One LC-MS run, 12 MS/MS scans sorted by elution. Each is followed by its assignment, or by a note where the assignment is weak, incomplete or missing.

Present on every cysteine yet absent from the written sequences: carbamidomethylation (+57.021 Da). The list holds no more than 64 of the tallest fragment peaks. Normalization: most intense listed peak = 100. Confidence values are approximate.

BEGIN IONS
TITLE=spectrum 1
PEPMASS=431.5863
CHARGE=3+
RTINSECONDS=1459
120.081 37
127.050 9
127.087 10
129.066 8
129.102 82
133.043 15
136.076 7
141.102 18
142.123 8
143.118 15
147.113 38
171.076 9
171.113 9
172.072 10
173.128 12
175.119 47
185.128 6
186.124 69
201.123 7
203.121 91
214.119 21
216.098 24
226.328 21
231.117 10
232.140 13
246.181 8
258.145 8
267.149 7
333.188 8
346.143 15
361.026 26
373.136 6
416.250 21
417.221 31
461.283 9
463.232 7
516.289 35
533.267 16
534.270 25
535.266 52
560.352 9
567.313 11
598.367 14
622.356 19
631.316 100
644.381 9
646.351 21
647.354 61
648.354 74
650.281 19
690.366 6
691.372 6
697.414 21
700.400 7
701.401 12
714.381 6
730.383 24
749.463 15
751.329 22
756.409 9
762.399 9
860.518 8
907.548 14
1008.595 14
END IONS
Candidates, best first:
1. NGITPLHVASKR | 0.90
PTMs: none | Chemical formula: C56H97N19O16 | Measured neutral mass: 1291.737 Da | Residues the ladder does not order: N1-G2, P5-L6, A9-K11
What each peak is: 172.072 [b_2]; 175.119 [y_1]; 461.283 [y_4]; 560.352 [y_5]; 697.414 [y_6]; 907.548 [y_8]; 1008.595 [y_9]

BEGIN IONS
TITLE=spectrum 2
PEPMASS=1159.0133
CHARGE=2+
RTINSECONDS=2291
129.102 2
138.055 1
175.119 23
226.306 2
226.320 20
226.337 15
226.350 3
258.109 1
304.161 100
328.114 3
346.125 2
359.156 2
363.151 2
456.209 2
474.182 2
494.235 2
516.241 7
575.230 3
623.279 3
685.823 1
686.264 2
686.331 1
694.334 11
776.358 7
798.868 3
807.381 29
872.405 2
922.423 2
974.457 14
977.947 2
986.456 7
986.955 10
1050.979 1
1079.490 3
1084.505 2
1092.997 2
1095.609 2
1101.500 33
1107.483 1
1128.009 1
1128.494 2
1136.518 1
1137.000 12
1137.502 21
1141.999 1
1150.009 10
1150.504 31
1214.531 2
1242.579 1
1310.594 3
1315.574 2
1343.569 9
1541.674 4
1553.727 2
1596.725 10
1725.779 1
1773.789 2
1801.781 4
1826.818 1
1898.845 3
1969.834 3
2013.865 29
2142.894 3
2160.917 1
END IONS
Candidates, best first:
1. DTEQTEPEQREPTPYPDER | 0.99
PTMs: none | Chemical formula: C96H145N27O40 | Measured neutral mass: 2316.012 Da | Residues the ladder does not order: P7-E8, Q9-R10, P12-T13, P14-Y15
What each peak is: 175.119 [y_1]; 258.109 [int(EQ)]; 304.161 [y_2]; 328.114 [b_3-H2O]; 346.125 [b_3]; 359.156 [int(TEQ)]; 456.209 [int(QTEP)]; 474.182 [b_4]; 516.241 [y_4]; 575.230 [b_5]; 685.823 [y_11-NH3++]; 686.264 [b_6-H2O]; 686.331 [y_11-NH3++ iso1]; 694.334 [y_11++]; 776.358 [y_6]; 798.868 [y_13-NH3++]; 807.381 [y_13++]; 922.423 [y_15++]; 974.457 [y_8]; 977.947 [y_16-NH3++]; 986.456 [y_16++]; 986.955 [y_16++ iso1]; 1050.979 [y_17++]; 1092.997 [y_18-NH3++]; 1101.500 [y_18++]; 1150.009 [prec-H2O++]; 1150.504 [prec-NH3++]; 1214.531 [b_10]; 1242.579 [y_10-NH3]; 1315.574 [a_11]; 1343.569 [b_11]; 1541.674 [b_13]; 1596.725 [y_13-NH3]; 1725.779 [y_14-NH3]; 1773.789 [a_15]; 1801.781 [b_15]; 1826.818 [y_15-NH3]; 1898.845 [b_16]; 2013.865 [b_17]; 2142.894 [b_18]

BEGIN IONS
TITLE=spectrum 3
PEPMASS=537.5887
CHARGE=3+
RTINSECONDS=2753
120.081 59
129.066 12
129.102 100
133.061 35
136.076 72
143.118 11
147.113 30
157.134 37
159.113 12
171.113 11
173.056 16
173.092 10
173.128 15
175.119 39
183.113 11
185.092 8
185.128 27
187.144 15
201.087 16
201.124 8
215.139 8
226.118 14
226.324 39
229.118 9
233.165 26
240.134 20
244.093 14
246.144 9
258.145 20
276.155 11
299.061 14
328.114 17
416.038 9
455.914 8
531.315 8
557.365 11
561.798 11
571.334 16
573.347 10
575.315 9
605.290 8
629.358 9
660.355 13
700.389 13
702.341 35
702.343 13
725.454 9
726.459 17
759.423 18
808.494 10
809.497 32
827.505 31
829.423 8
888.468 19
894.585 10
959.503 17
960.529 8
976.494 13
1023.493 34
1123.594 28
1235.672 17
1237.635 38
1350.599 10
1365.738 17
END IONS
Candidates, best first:
1. LFPDDPYEKACQK | 0.90
PTMs: only the fixed ones | Chemical formula: C72H107N17O23S | Measured neutral mass: 1609.744 Da | Residues the ladder does not order: L1-F2, P3-D5, P6-Q12
What each peak is: 120.081 [immonium F]; 129.102 [y_1-H2O]; 136.076 [immonium Y]; 147.113 [y_1]; 233.165 [a_2]; 258.145 [y_2-NH3]; 328.114 [int(PDD)]; 1023.493 [y_8]; 1350.599 [y_11]

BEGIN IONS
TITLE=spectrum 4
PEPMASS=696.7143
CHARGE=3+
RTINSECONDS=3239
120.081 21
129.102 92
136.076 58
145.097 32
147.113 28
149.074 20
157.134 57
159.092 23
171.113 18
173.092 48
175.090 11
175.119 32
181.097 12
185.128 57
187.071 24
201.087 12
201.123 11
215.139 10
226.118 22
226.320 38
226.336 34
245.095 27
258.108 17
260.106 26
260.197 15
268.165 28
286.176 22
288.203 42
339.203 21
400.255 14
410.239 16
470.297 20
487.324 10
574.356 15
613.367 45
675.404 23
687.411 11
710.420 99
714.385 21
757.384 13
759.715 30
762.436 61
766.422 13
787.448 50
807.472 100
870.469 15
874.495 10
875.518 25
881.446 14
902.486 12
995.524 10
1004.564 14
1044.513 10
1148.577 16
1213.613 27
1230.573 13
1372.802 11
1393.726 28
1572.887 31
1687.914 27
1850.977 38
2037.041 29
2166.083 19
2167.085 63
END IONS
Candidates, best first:
1. KVLEPM(ox)PTTAEISTSGAVLK | 0.90
PTMs: oxidation on M6 | Chemical formula: C91H158N22O31S | Measured neutral mass: 2087.121 Da | Residues the ladder does not order: K1-E4, P5-M6, P7-A10, G16-V18
What each peak is: 129.102 [y_1-H2O]; 147.113 [y_1]; 260.197 [y_2]; 470.297 [b_4]; 487.324 [y_5]; 574.356 [y_6]; 675.404 [y_7]; 714.385 [b_6]; 762.436 [y_8]; 875.518 [y_9]; 995.524 [b_9-H2O]; 1004.564 [y_10]; 1213.613 [b_11]

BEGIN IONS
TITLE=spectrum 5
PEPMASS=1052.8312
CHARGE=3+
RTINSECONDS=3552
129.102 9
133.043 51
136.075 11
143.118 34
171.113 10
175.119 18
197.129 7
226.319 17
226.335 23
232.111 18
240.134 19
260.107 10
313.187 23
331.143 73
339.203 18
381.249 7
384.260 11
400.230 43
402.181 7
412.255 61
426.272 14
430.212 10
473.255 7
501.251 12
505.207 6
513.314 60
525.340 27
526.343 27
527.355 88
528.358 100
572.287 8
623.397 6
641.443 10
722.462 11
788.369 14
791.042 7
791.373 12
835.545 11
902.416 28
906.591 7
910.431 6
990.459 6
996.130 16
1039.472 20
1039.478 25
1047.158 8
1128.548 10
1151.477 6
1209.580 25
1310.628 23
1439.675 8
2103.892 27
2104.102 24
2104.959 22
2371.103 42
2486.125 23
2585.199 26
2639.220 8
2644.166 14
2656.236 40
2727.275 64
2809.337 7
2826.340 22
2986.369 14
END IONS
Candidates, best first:
1. GICVAAVDQRPINYCETGLHNCDIPQR | 0.99
PTMs: only the fixed ones | Chemical formula: C131H210N42O43S3 | Measured neutral mass: 3155.472 Da | Residues the ladder does not order: G1-I2, Q9-C15, G18-L19, C22-D23, P25-Q26
What each peak is: 133.043 [immonium C(cam)]; 136.075 [immonium Y]; 143.118 [a_2]; 171.113 [b_2]; 175.119 [y_1]; 232.111 [int(CV-CO)]; 260.107 [int(CV)]; 331.143 [b_3]; 339.203 [int(IPQ)]; 400.230 [y_3]; 402.181 [int(CVAA)]; 430.212 [b_4]; 473.255 [a_5]; 501.251 [b_5]; 513.314 [y_4]; 572.287 [b_6]; 788.369 [y_6]; 902.416 [y_7]; 996.130 [y_25+++]; 1039.472 [y_8]; 1047.158 [prec-NH3+++]; 1209.580 [y_10]; 1310.628 [y_11]; 1439.675 [y_12]; 2371.103 [y_19]; 2486.125 [y_20]; 2585.199 [y_21]; 2639.220 [y_22-NH3]; 2644.166 [b_23]; 2656.236 [y_22]; 2727.275 [y_23]; 2809.337 [y_24-NH3]; 2826.340 [y_24]; 2986.369 [y_25]

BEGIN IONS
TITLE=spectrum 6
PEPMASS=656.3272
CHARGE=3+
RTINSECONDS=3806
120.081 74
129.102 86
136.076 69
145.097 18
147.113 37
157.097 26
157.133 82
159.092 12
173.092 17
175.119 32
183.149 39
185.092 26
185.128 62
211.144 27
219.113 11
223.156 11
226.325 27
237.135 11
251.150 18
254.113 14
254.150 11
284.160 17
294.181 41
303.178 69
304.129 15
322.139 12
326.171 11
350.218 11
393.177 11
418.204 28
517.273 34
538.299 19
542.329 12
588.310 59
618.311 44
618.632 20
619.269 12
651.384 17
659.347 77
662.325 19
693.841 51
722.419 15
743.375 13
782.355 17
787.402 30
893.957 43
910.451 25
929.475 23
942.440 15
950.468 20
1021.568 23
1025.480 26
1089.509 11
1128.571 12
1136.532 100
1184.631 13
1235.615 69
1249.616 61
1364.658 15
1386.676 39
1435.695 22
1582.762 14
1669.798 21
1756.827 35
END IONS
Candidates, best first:
1. LPSSFAEPLDKEETEFK | 0.99
PTMs: none | Chemical formula: C89H135N19O31 | Measured neutral mass: 1965.960 Da | Residues the ladder does not order: P8-L9, E12-E15
What each peak is: 120.081 [immonium F]; 129.102 [y_1-H2O]; 147.113 [y_1]; 183.149 [a_2]; 211.144 [b_2]; 294.181 [y_2]; 304.129 [int(SSF-H2O)]; 322.139 [int(SSF)]; 326.171 [int(PLD)]; 393.177 [int(SSFA)]; 618.311 [y_10++]; 618.632 [y_16+++]; 619.269 [int(PSSFAE)]; 782.355 [y_6]; 910.451 [y_7]; 1025.480 [y_8]; 1235.615 [y_10]; 1364.658 [y_11]; 1435.695 [y_12]; 1582.762 [y_13]; 1669.798 [y_14]; 1756.827 [y_15]

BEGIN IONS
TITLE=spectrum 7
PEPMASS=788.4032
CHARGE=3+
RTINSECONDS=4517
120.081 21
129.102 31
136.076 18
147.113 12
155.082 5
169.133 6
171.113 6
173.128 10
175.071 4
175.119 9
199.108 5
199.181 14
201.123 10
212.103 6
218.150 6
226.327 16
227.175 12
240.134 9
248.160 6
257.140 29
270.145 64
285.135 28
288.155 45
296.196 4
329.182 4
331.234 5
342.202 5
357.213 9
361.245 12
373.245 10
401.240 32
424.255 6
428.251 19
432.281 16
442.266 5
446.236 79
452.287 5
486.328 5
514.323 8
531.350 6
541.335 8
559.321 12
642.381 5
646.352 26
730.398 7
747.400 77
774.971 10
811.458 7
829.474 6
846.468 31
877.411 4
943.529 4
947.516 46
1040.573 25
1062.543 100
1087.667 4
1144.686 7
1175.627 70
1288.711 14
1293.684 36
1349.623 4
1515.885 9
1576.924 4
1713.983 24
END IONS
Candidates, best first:
1. IKNLFMQMGMEPNENAAIIAK | 0.90
PTMs: none | Chemical formula: C103H171N27O30S3 | Measured neutral mass: 2362.188 Da | Residues the ladder does not order: I1-E11, E14-I18
What each peak is: 120.081 [immonium F]; 129.102 [y_1-H2O]; 147.113 [y_1]; 201.123 [y_2-NH3]; 218.150 [y_2]; 331.234 [y_3]; 452.287 [b_4-NH3]; 730.398 [b_6-NH3]; 829.474 [y_8]; 943.529 [y_9]; 1040.573 [y_10]
Probably co-isolated: SSLLLDTVTSIPSSR/2 at m/z 788.43, with 175.071 [b_2]; 175.119 [y_1]; 288.155 [b_3]; 401.240 [b_4]; 446.236 [y_4]; 514.323 [b_5]; 559.321 [y_5]; 646.352 [y_6]; 747.400 [y_7]; 846.468 [y_8]; 947.516 [y_9]; 1062.543 [y_10]; 1175.627 [y_11]; 1288.711 [y_12]

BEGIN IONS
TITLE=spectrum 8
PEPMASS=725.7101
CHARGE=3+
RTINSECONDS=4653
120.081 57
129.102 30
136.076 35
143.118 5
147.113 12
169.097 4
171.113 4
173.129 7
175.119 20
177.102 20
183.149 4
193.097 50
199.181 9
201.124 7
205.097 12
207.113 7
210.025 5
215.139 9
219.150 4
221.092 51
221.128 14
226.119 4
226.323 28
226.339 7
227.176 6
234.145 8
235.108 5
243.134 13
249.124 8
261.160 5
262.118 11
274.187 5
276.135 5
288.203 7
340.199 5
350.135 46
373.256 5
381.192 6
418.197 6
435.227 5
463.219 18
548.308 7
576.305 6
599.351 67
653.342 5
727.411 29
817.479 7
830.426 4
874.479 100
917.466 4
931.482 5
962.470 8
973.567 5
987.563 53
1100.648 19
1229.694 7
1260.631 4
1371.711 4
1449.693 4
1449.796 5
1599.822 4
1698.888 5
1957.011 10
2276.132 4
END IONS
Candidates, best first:
1. SFLEVLDGKIDDLHDFRR | 0.90
PTMs: none | Chemical formula: C97H151N27O30 | Measured neutral mass: 2174.108 Da | Residues the ladder does not order: S1-F2, L3-E4, L6-D7, G8-R17
What each peak is: 120.081 [immonium F]; 175.119 [y_1]; 207.113 [a_2]; 235.108 [b_2]; 548.308 [a_5]; 576.305 [b_5]; 1371.711 [y_11]; 1599.822 [y_13]; 1698.888 [y_14]
Probably co-isolated: GYELLFQPEVVR/2 at m/z 725.39, with 221.092 [b_2]; 274.187 [y_2]; 350.135 [b_3]; 373.256 [y_3]; 463.219 [b_4]; 599.351 [y_5]; 727.411 [y_6]; 874.479 [y_7]; 987.563 [y_8]; 1100.648 [y_9]; 1229.694 [y_10]

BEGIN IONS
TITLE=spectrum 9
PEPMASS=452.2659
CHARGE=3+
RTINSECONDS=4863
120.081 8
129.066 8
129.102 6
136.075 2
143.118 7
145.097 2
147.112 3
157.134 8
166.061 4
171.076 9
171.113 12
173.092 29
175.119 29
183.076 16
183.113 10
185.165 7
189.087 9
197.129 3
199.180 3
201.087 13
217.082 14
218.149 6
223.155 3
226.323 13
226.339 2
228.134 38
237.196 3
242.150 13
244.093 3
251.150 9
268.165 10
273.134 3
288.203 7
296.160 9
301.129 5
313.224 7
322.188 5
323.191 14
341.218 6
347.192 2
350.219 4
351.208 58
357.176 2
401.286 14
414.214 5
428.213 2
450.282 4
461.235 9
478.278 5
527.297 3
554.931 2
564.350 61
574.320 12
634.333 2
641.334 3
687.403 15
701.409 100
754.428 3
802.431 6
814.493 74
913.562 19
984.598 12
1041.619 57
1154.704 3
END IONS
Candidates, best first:
1. EAIGAVIHYLLR | 0.99
PTMs: none | Chemical formula: C63H103N17O16 | Measured neutral mass: 1353.776 Da | Residues the ladder does not order: E1-A2
What each peak is: 129.066 [int(GA)]; 136.075 [immonium Y]; 143.118 [int(IG-CO)]; 171.113 [int(IG)]; 173.092 [a_2]; 175.119 [y_1]; 183.076 [b_2-H2O]; 201.087 [b_2]; 223.155 [int(IH-CO)]; 228.134 [int(GAV)]; 242.150 [int(AIG)]; 251.150 [int(IH)]; 273.134 [int(HY-CO)]; 288.203 [y_2]; 296.160 [b_3-H2O]; 301.129 [int(HY)]; 341.218 [int(IGAV)]; 350.219 [int(VIH)]; 351.208 [y_5++]; 401.286 [y_3]; 414.214 [int(IHY)]; 527.297 [int(IHYL)]; 564.350 [y_4]; 701.409 [y_5]; 814.493 [y_6]; 913.562 [y_7]; 984.598 [y_8]; 1041.619 [y_9]; 1154.704 [y_10]

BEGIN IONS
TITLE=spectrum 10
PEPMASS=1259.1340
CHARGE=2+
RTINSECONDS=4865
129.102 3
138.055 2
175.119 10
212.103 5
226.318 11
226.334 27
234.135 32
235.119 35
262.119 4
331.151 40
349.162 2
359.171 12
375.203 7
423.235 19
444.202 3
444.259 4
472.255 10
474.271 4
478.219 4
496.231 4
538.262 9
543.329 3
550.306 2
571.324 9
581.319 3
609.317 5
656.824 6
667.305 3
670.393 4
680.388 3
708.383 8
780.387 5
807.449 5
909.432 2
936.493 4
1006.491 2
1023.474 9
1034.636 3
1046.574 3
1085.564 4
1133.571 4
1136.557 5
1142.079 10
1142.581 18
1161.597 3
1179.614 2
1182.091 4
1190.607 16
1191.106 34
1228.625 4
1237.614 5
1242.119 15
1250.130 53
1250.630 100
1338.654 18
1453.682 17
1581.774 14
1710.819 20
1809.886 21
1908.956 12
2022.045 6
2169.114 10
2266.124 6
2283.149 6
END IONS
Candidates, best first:
1. HPNFLVVEKDTTINEIEDTFR | 0.99
PTMs: none | Chemical formula: C112H173N29O37 | Measured neutral mass: 2516.253 Da | Residues the ladder does not order: T19-F20
What each peak is: 175.119 [y_1]; 212.103 [int(PN)]; 235.119 [b_2]; 262.119 [int(NF)]; 331.151 [b_3-H2O]; 349.162 [b_3]; 359.171 [int(PNF)]; 375.203 [int(NFL)]; 423.235 [y_3]; 472.255 [int(PNFL)]; 474.271 [int(NFLV)]; 478.219 [b_4-H2O]; 496.231 [b_4]; 538.262 [y_4]; 571.324 [int(PNFLV)]; 581.319 [a_5]; 609.317 [b_5]; 667.305 [y_5]; 670.393 [int(PNFLVV)]; 680.388 [a_6]; 708.383 [b_6]; 780.387 [y_6]; 807.449 [b_7]; 909.432 [y_7]; 936.493 [b_8]; 1023.474 [y_8]; 1046.574 [b_9-H2O]; 1133.571 [y_19-NH3++]; 1136.557 [y_9]; 1142.079 [y_19++]; 1142.581 [y_19++ iso1]; 1161.597 [b_10-H2O]; 1179.614 [b_10]; 1182.091 [y_20-NH3++]; 1190.607 [y_20++]; 1191.106 [y_20++ iso1]; 1237.614 [y_10]; 1250.130 [prec-H2O++]; 1250.630 [prec-NH3++]; 1338.654 [y_11]; 1453.682 [y_12]; 1581.774 [y_13]; 1710.819 [y_14]; 1809.886 [y_15]; 1908.956 [y_16]; 2022.045 [y_17]; 2169.114 [y_18]; 2266.124 [y_19-NH3]; 2283.149 [y_19]

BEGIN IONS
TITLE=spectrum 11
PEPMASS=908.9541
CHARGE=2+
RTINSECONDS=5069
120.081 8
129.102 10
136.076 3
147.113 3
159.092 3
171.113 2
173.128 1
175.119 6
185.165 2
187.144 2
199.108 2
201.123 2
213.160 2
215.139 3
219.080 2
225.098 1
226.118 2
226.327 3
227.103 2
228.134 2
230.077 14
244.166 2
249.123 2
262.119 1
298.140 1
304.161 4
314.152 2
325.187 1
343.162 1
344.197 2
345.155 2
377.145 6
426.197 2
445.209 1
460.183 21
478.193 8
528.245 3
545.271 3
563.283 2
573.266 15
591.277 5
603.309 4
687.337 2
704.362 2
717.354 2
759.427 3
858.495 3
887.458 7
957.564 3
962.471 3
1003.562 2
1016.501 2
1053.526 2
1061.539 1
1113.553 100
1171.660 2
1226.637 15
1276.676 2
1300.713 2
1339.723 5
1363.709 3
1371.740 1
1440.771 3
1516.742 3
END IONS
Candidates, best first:
1. DNFTLIPEGINGIEER | 0.99
PTMs: none | Chemical formula: C79H125N21O28 | Measured neutral mass: 1815.894 Da | Residues the ladder does not order: D1-N2, G9-I10, G12-E14
What each peak is: 120.081 [immonium F]; 171.113 [int(GI)]; 175.119 [y_1]; 187.144 [int(TL-CO)]; 199.108 [int(PE-CO)]; 215.139 [int(TL)]; 227.103 [int(PE)]; 228.134 [int(IN)]; 230.077 [b_2]; 249.123 [int(FT)]; 262.119 [int(NF)]; 304.161 [y_2]; 377.145 [b_3]; 460.183 [b_4-H2O]; 478.193 [b_4]; 563.283 [a_5]; 573.266 [b_5-H2O]; 591.277 [b_5]; 603.309 [y_5]; 687.337 [b_6-NH3]; 704.362 [b_6]; 717.354 [y_6]; 887.458 [y_8]; 1016.501 [y_9]; 1113.553 [y_10]; 1226.637 [y_11]; 1339.723 [y_12]; 1440.771 [y_13]
Probably co-isolated: MSINAEDVVVGDLVEVK/2 at m/z 908.98, with 147.113 [y_1]; 219.080 [b_2]; 759.427 [y_7]; 858.495 [y_8]; 957.564 [y_9]; 1171.660 [y_11]; 1371.740 [y_13]

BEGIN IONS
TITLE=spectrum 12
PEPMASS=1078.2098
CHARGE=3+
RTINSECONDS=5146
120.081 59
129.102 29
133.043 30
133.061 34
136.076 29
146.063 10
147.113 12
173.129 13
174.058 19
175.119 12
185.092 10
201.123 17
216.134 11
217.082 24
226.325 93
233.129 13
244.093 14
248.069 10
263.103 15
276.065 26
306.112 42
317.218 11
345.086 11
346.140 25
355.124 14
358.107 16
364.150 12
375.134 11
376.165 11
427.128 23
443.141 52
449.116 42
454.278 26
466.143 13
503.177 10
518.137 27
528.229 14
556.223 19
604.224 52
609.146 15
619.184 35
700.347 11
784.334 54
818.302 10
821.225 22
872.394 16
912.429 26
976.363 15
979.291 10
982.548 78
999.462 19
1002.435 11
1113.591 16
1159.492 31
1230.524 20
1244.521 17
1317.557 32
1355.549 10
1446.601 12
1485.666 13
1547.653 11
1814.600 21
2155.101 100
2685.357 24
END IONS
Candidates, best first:
1. TVSPYPAEPYRYPASQQALMPPNLWSLR | 0.60
Measured neutral mass: 3231.608 Da
What each peak is: 136.076 [immonium Y]; 173.129 [a_2]; 175.119 [y_1]; 201.123 [b_2]; 982.548 [y_8]; 1113.591 [y_9]; 2685.357 [y_23]

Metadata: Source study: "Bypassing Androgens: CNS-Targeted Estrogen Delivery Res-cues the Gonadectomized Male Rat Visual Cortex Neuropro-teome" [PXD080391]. The sample comes from Rattus norvegicus. Sample details: strain: Brown Norway; material: visual cortex; treatment: orchiectomy. Enzyme used for proteolysis: trypsin. Source instrument: Orbitrap Exploris 480.